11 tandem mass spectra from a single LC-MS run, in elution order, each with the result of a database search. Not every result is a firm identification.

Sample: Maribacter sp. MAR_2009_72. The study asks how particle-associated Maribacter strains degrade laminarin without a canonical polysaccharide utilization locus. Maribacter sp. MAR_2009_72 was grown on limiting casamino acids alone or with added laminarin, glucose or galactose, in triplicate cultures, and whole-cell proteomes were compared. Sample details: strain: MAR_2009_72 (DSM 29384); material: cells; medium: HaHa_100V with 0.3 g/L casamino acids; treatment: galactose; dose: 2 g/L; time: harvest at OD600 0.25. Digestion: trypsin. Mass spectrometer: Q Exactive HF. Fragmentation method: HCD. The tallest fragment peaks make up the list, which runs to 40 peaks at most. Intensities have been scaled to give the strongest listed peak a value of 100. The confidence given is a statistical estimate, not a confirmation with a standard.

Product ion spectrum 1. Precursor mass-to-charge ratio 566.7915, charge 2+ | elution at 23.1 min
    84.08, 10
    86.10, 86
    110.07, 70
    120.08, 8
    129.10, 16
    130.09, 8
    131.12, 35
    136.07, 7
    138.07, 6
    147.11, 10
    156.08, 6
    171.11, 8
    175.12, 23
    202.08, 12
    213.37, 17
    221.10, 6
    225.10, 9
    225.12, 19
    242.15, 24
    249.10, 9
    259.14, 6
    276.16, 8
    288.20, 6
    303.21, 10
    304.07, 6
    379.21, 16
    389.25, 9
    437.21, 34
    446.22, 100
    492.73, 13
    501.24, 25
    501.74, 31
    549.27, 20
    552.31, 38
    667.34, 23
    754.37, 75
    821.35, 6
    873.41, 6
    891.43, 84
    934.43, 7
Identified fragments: 175.12 -> y_1 +R, 276.16 -> y_2 +T, 389.25 -> y_3 +I, 552.31 -> y_4 +Y, 667.34 -> y_5 +D, 754.37 -> y_6 +S, 891.43 -> y_7 +H, 446.22 -> y_7(2+), 242.15 -> b_2 +LQ, 379.21 -> b_3 +H, 259.14 -> y_2-NH3, 873.41 -> y_7-H2O, 437.21 -> y_7-H2O(2+), 501.24 -> y_8-H2O(2+), 501.74 -> y_8-NH3(2+), 225.12 -> b_2-NH3, 225.10 -> internal HS, 86.10 -> imm(L/I), 110.07 -> imm(H), 136.07 -> imm(Y)
Best match: LQHSDYITR (0.99)

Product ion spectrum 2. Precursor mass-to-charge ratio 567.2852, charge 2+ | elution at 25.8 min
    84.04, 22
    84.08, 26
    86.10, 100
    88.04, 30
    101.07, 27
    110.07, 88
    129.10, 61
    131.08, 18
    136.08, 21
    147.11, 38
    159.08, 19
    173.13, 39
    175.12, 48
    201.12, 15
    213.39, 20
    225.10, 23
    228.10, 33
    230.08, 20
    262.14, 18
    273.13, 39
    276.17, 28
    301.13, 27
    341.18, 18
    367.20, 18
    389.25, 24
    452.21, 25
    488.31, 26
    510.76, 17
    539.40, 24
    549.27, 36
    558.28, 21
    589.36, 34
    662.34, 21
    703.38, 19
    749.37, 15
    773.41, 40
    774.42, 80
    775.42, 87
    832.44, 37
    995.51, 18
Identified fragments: 175.12 -> y_1 +R, 276.17 -> y_2 +T, 389.25 -> y_3 +I, 488.31 -> y_4 +V, 589.36 -> y_5 +T, 775.42 -> y_7 +GE, 230.08 -> b_2 +DN, 88.04 -> a_1, 84.04 -> imm(E-H2O), 86.10 -> imm(L/I), 101.07 -> imm(Q)
Best match: DNQGETVITR picked at isotope +1 (0.99)

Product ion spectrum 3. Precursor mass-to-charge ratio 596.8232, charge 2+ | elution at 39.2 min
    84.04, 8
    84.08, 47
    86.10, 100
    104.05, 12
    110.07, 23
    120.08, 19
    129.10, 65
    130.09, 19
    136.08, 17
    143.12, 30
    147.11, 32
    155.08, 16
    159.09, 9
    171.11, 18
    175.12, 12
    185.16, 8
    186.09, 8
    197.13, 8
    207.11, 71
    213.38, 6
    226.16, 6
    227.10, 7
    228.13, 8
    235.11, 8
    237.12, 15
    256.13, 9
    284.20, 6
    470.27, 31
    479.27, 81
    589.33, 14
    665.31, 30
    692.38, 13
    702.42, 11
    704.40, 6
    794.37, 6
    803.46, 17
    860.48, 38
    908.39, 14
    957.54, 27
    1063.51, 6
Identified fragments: 147.11 -> y_1 +K, 589.33 -> y_5, 702.42 -> y_6 +I, 803.46 -> y_7 +T, 860.48 -> y_8 +G, 957.54 -> y_9 +P, 479.27 -> y_9(2+), 235.11 -> b_2 +SF, 129.10 -> y_1-H2O, 130.09 -> y_1-NH3, 470.27 -> y_9-H2O(2+), 207.11 -> a_2, 155.08 -> internal PG, 228.13 -> internal IN, 256.13 -> internal PGT, 84.04 -> imm(Q-NH3), 84.08 -> imm(K-NH3), 86.10 -> imm(L/I), 120.08 -> imm(F)
Best match: SFPGTINQSLK picked at isotope +1 (0.99)

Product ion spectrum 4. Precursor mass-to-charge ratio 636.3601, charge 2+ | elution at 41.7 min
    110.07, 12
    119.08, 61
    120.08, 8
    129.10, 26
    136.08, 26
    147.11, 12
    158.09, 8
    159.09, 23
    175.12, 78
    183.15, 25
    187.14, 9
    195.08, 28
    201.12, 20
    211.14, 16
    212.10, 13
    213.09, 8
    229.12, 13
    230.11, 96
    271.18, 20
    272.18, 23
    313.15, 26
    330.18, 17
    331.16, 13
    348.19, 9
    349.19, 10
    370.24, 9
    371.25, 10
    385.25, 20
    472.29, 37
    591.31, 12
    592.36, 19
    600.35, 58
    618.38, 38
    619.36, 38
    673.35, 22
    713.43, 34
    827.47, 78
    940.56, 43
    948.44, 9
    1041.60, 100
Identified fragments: 175.12 -> y_1 +R, 385.25 -> y_3 +PI, 472.29 -> y_4 +S, 600.35 -> y_5 +Q, 713.43 -> y_6 +I, 827.47 -> y_7 +N, 940.56 -> y_8 +L, 1041.60 -> y_9 +T, 230.11 -> b_2 +TQ, 331.16 -> b_3 +T, 158.09 -> y_1-NH3, 271.18 -> y_2-NH3, 212.10 -> b_2-H2O, 213.09 -> b_2-NH3, 313.15 -> b_3-H2O, 183.15 -> internal PI-CO, 211.14 -> internal PI
Best match: TQTLNIQSPIR picked at isotope +1 (0.99)

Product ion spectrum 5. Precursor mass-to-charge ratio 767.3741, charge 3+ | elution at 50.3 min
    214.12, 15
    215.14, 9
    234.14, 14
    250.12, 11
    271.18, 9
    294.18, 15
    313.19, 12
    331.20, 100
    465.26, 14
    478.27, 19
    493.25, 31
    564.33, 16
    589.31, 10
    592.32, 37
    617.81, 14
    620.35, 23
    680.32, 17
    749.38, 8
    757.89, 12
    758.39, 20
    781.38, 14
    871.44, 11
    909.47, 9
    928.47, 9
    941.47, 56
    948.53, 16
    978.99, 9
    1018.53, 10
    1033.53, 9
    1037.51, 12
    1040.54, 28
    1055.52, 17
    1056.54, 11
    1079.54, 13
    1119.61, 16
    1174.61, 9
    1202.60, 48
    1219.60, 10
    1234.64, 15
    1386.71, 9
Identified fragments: 294.18 -> y_2 +FK, 680.32 -> y_6, 781.38 -> y_7 +T, 909.47 -> y_8 +K, 1056.54 -> y_9 +F, 871.44 -> y_15(2+), 928.47 -> y_16(2+) +N, 978.99 -> y_17(2+) +T, 214.12 -> b_2 +VN
Best match: VNETNQEVDLTFKTPSSDFK picked at isotope +1 (0.90)

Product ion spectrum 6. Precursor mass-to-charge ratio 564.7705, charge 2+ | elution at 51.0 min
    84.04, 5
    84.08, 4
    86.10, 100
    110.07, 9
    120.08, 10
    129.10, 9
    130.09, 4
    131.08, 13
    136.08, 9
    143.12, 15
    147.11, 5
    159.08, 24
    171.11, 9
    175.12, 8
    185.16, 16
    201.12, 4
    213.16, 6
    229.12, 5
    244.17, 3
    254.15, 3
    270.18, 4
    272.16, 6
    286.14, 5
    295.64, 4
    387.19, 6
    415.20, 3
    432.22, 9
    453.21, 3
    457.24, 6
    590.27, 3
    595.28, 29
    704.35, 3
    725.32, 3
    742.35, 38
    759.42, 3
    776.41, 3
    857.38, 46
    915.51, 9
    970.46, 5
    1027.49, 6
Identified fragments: 175.12 -> y_1 +R, 432.22 -> y_3 +NE(me), 595.28 -> y_4 +Y, 742.35 -> y_5 +F, 857.38 -> y_6 +D, 970.46 -> y_7 +L, 1027.49 -> y_8 +G, 159.08 -> b_2 +TG, 272.16 -> b_3 +L, 387.19 -> b_4 +D, 415.20 -> y_3-NH3, 725.32 -> y_5-NH3, 254.15 -> b_3-H2O, 131.08 -> a_2, 244.17 -> a_3, 143.12 -> internal GL-CO, 171.11 -> internal GL, 201.12 -> internal LD-CO, 229.12 -> internal LD, 286.14 -> internal GLD, 86.10 -> imm(L/I), 120.08 -> imm(F), 136.08 -> imm(Y)
Best match: TGLDFYNE(me)R (0.90)

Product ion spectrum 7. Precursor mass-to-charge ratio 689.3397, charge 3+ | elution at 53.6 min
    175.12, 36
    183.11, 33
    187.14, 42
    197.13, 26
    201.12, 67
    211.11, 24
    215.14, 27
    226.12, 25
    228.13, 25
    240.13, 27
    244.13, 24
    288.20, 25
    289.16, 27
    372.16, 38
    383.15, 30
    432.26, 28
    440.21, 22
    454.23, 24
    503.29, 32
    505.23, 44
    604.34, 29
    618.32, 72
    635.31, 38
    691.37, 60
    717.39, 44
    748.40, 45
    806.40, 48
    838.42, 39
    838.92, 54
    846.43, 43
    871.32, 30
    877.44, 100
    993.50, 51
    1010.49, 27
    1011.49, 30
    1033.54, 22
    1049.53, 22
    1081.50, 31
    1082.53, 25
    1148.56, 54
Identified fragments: 175.12 -> y_1 +R, 289.16 -> y_2 +N, 505.23 -> y_4 +SE, 618.32 -> y_5 +L, 717.39 -> y_6 +V, 846.43 -> y_7 +E, 993.50 -> y_8 +F, 838.42 -> y_14(2+), 372.16 -> b_3-NH3, 440.21 -> internal PDNI, 838.92 -> y_14(2+) M+1
Best match: QLM(ox)PDNIDKFEVLSENR picked at isotope +2 (0.75); Q(deam)LM(ox)PDNIDKFEVLSENR picked at isotope +1 (0.15); QLM(ox)PDN(deam)IDKFEVLSENR picked at isotope +1 (0.05)

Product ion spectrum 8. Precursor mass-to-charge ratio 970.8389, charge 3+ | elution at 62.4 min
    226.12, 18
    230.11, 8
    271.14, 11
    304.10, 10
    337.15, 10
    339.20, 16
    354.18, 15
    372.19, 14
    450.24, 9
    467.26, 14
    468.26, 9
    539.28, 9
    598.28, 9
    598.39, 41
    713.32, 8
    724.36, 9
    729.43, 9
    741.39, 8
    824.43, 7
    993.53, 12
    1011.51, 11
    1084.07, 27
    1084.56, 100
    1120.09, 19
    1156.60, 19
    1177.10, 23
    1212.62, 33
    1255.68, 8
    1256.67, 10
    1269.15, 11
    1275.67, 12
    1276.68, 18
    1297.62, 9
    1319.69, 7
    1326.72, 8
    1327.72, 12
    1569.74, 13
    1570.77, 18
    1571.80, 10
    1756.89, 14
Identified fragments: 598.39 -> y_5, 729.43 -> y_6 +M, 993.53 -> y_8 +TY, 1156.60 -> y_9 +Y, 1255.68 -> y_10 +V, 1326.72 -> y_11 +A, 1084.07 -> y_20(2+), 1177.10 -> y_22(2+) +N(deam)A, 1212.62 -> y_23(2+) +A, 1269.15 -> y_24(2+) +L, 1319.69 -> y_25(2+) +T, 271.14 -> b_3 +GNV, 372.19 -> b_4 +T, 354.18 -> b_4-H2O, 467.26 -> b_5-H2O, 539.28 -> b_6-NH3, 724.36 -> b_8-H2O, 226.12 -> internal PQ, 339.20 -> internal PQI, 1084.56 -> y_20(2+) M+1, 1256.67 -> y_10 M+1, 1327.72 -> y_11 M+1
Best match: GNVTLAN(deam)APGTGVADDKAVYTYMPQIIK picked at isotope +2 (0.65); GNVTLANAPGTGVADDKAVYTYMPQIIK picked at isotope +3 (0.25)

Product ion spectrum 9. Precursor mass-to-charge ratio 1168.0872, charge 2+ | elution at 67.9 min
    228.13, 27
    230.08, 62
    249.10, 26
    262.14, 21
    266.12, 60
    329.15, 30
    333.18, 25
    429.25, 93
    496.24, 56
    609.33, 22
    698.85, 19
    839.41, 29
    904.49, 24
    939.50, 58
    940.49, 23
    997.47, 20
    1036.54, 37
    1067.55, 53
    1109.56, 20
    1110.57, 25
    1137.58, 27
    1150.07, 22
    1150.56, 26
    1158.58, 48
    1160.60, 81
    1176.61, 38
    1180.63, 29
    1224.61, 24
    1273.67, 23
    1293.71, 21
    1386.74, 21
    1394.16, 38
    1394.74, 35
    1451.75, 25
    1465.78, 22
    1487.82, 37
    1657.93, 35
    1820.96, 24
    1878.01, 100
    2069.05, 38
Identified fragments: 262.14 -> y_2 +DK, 333.18 -> y_3 +A, 496.24 -> y_4 +Y, 609.33 -> y_5 +I, 839.41 -> y_7 +TE, 1224.61 -> y_11, 266.12 -> b_2 +HQ, 1109.56 -> b_10, 1036.54 -> b_19(2+), 249.10 -> b_2-NH3, 1158.58 -> parent-NH3(2+), 1110.57 -> b_10 M+1
Best match: HQSLTSNDILTNAVTEIYADK picked at isotope +2 (0.60); HQSLTSN(deam)DILTNAVTEIYADK picked at isotope +1 (0.20); HQSLTSNDILTN(deam)AVTEIYADK picked at isotope +1 (0.05)

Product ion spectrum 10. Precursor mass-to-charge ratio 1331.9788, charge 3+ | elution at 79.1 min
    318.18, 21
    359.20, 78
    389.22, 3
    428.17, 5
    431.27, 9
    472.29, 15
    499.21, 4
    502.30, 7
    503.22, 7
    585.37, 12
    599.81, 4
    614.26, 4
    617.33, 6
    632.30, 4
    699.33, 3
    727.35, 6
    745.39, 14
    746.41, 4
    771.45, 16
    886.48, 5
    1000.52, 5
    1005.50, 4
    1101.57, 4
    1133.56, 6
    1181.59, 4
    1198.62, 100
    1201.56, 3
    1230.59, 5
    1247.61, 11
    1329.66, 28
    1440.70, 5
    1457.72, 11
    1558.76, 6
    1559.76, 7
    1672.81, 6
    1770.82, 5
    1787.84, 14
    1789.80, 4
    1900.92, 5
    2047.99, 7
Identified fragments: 359.20 -> y_3 +SPR, 472.29 -> y_4 +I, 585.37 -> y_5 +L, 771.45 -> y_6 +W, 886.48 -> y_7 +D, 1000.52 -> y_8 +N, 1101.57 -> y_9 +T, 1198.62 -> y_10 +P, 599.81 -> y_10(2+), 1329.66 -> y_11 +M, 1457.72 -> y_12 +Q, 1558.76 -> y_13 +T, 1672.81 -> y_14 +N, 1787.84 -> y_15 +D, 1900.92 -> y_16 +I, 2047.99 -> y_17 +F, 318.18 -> b_3 +AFV, 431.27 -> b_4 +I, 502.30 -> b_5 +A, 617.33 -> b_6 +D, 745.39 -> b_7 +Q, 1005.50 -> b_9 +PY, 1133.56 -> b_10 +Q, 1247.61 -> b_11 +N, 1559.76 -> b_14 +PNT, 1181.59 -> y_10-NH3, 1770.82 -> y_15-NH3, 1230.59 -> b_11-NH3, 1440.70 -> b_13-H2O, 499.21 -> internal PNTGE, 503.22 -> internal PYQN, 614.26 -> internal PTNDW
Best match: AFVIADQPYQNPNTGETVFIDNTQMPTNDWLISPR picked at isotope +1 (0.90); AFVIADQPYQNPN(deam)TGETVFIDNTQMPTNDWLISPR (0.05)

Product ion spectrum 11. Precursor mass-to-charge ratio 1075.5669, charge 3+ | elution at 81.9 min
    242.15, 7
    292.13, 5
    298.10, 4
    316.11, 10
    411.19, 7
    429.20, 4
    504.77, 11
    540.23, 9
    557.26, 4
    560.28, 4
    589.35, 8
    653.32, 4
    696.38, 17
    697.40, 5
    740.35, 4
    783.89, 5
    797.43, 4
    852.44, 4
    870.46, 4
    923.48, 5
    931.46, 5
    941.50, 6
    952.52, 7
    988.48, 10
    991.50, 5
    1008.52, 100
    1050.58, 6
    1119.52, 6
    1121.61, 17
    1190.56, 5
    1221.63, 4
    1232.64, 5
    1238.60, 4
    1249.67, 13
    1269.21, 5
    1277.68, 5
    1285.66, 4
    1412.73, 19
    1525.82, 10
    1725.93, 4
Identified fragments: 696.38 -> y_6, 797.43 -> y_7 +T, 1008.52 -> y_9 +PN, 504.77 -> y_9(2+), 1121.61 -> y_10 +I, 1249.67 -> y_11 +Q, 1412.73 -> y_12 +Y, 1525.82 -> y_13 +L, 1725.93 -> y_15 +SL, 242.15 -> b_2 +QL, 557.26 -> b_5 +GEE, 870.46 -> b_8 +LSL, 941.50 -> b_9 +A, 991.50 -> y_9-NH3, 1232.64 -> y_11-NH3, 411.19 -> b_4-NH3, 540.23 -> b_5-NH3, 653.32 -> b_6-NH3, 740.35 -> b_7-NH3, 852.44 -> b_8-H2O, 923.48 -> b_9-H2O, 1238.60 -> b_12-H2O, 292.13 -> internal YQ, 298.10 -> internal GEE-H2O, 316.11 -> internal GEE, 429.20 -> internal LGEE
Best match: QLGEELSLAADELQSLLYQIPNTPHTSVR picked at isotope +2 (0.85)